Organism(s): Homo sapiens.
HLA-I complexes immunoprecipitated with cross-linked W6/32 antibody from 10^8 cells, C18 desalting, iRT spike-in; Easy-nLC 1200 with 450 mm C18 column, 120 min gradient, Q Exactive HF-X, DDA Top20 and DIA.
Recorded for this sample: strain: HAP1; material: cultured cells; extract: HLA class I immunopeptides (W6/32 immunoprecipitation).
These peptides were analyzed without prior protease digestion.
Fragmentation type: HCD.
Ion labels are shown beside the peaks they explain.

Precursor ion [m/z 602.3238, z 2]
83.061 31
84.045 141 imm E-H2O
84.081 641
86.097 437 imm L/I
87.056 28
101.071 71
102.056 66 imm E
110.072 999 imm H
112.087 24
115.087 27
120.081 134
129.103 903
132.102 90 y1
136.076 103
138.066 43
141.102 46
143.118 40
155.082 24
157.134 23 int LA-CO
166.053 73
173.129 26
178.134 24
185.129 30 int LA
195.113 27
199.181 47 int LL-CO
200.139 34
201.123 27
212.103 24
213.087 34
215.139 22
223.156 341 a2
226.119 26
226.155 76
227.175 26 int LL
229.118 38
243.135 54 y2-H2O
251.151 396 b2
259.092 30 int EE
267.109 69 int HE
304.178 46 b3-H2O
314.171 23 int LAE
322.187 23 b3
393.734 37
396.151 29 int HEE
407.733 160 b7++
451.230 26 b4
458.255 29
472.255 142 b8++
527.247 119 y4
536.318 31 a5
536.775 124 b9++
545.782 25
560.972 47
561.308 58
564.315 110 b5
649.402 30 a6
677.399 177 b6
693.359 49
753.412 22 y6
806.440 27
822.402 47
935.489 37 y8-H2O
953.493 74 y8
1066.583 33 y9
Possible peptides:
#1 HLAELLHEEL (almost certain)
Mods: none
Formula: C54H86N14O17
Calculated monoisotopic mass: 1202.6295 Da
Precursor error: +2.9 ppm
Intensity explained: 58%
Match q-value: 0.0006
Protein match: TATA box-binding protein-associated factor RNA polymerase I subunit C (TAF1C, Q15572)
Location: 189-198
Measured neutral mass: 1202.633 Da
Residues whose order the peaks leave open: none